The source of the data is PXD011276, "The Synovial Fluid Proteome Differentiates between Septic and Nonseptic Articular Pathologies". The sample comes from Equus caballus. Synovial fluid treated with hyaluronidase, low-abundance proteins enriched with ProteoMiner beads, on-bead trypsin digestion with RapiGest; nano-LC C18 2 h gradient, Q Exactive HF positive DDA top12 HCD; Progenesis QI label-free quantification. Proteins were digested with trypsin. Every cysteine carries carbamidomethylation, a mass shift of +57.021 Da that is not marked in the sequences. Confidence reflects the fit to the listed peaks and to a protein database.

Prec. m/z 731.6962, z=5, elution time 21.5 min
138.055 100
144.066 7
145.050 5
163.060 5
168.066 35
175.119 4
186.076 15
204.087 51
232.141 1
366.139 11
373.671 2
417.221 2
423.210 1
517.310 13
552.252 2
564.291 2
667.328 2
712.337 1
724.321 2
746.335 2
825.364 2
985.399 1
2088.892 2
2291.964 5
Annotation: 175.119 is y1+; 232.141 is y2+; 417.221 is y4+; 564.291 is y5+; 724.321 is y6+; 825.364 is y7+; 985.399 is y8+; 423.210 is b3+; 552.252 is b4+; 746.335 is b6+; 373.671 is b6++; 138.055 is ox HexNAc fragment; 144.066 is ox HexNAc fragment; 168.066 is ox HexNAc-2H2O; 186.076 is ox HexNAc-H2O; 204.087 is ox HexNAc; 366.139 is ox HexHexNAc; 2088.892 is Y0+; 2291.964 is Y1+
Call: RHEEGHMLNCTCFGQGR plus an N-glycan near 1566 Da; its composition is open [90%]
Observed mass: 3653.445 Da